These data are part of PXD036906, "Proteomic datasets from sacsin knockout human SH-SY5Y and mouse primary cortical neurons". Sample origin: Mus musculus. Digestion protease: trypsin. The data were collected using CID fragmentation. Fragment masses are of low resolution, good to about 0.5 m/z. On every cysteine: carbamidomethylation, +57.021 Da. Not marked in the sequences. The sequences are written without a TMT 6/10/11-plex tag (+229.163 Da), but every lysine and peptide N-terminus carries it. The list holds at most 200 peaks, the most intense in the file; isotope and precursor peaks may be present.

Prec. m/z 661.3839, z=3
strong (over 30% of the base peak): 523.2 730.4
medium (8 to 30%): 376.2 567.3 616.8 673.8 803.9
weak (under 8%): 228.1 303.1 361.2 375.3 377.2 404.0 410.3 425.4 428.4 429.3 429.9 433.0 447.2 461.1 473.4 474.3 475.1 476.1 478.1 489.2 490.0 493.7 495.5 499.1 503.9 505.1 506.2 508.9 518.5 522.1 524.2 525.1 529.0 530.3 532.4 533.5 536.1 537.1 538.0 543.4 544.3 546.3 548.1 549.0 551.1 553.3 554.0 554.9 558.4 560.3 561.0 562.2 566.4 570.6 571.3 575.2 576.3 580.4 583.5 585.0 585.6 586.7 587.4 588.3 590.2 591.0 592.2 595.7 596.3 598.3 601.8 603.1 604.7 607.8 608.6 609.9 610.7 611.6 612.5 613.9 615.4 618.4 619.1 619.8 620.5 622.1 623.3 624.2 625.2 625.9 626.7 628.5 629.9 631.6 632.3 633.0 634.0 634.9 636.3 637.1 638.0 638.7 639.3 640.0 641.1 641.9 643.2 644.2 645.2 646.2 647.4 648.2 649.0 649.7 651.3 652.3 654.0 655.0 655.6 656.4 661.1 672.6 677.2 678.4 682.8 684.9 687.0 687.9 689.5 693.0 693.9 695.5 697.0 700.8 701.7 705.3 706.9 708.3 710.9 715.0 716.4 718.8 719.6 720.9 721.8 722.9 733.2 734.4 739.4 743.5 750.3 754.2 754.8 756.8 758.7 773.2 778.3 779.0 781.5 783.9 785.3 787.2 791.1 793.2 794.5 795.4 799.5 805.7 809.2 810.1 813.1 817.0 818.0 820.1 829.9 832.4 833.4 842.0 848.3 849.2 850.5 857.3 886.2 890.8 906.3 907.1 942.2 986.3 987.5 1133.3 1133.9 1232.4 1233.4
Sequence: SLAINEEFVNIFK - 99%
Formula: C87[13C]8H150N18[15N]2O25 | Monoisotopic mass: 1981.1290 Da | Precursor error: +0.4 ppm | Bond coverage: 6 of 12 | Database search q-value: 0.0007 | Organism: Mus musculus
Identified fragments:
ion	m/z
y(1)	376.2
y(1) iso1	377.2
b(7)++	493.7
y(2)	523.2
y(2) iso1	524.2
b(8)++	567.3
b(9)++	616.8
y(3)	636.3
y(3) iso1	637.1
precursor-H2O+++	655.6
b(10)++	673.8
b(11)++	730.4
y(4)	750.3
b(12)++	803.9
b(7)	986.3
b(7) iso1	987.5